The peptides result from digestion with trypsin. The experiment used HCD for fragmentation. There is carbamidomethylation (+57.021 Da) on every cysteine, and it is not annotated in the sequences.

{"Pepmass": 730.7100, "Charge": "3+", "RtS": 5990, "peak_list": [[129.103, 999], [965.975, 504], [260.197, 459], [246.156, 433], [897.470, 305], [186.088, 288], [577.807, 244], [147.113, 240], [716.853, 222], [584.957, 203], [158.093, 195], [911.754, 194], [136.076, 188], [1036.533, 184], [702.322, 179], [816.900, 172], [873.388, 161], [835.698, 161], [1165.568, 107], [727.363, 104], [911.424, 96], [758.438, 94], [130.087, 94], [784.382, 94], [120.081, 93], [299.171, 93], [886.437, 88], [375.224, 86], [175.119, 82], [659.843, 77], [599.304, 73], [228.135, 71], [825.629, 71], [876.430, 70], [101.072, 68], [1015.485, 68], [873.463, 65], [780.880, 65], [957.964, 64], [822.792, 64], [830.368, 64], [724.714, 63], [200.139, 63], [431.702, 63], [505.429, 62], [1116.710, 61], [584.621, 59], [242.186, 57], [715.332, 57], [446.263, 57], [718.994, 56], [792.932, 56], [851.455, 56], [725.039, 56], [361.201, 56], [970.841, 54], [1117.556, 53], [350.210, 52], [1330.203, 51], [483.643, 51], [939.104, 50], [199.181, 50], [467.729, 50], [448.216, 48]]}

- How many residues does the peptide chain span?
  Peptide length = 19 residues.

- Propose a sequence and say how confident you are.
  1. RAQGWQGLKEYDQALADLK (0.90)

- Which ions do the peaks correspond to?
  101.07 [immonium Q]; 129.10 [y1-H2O]; 130.09 [y1-NH3]; 136.08 [immonium Y]; 147.11 [y1]; 242.19 [y2-H2O]; 260.20 [y2]; 299.17 [QGL internal]; 375.22 [y3]; 446.26 [y4]; 577.81 [b10^2]; 599.30 [b5]; 716.85 [b12^2]; 724.71 [p-H2O^3]; 725.04 [p-NH3^3]; 727.36 [b6]; 758.44 [y7]; 780.88 [b13^2]; 784.38 [b7]; 873.46 [y8]; 897.47 [b8]; 965.98 [b17^2]; 1036.53 [y9]; 1165.57 [y10]